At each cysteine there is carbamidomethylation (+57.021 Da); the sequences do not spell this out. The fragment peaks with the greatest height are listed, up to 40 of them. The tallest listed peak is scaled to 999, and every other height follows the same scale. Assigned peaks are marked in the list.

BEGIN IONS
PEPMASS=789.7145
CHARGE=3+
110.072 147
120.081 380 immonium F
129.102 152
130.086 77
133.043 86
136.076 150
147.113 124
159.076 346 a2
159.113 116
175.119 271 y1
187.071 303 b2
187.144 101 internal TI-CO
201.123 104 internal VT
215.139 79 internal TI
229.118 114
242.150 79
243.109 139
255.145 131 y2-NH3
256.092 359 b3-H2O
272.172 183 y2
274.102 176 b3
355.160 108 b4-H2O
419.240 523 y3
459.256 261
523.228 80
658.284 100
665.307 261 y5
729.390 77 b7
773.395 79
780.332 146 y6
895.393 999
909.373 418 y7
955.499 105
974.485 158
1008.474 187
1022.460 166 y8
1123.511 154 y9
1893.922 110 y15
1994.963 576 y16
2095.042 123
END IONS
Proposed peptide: DASVTVRPTW(diox)VTIEDMDFPR
Estimated probability: 0.85
Molecular formula: C103H159N27O35S; Calculated mass: 2366.1213 Da; Error: +0.2 ppm; Share of listed intensity explained: 60%; Order taken from the database: D1-A2, V6-R7, P8-V11, M16-D17

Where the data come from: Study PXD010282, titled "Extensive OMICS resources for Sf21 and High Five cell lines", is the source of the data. The study's record names Spodoptera frugiperda and Trichoplusia ni. Sample details: strain: Sf21; material: cells; extract: tryptic peptides, high pH reversed-phase prefractionated; method: MaxQuant Andromeda peak list, HCD FTMS. The digest was prepared with trypsin. The software merged each recognised isotope cluster into one peak at charge 1.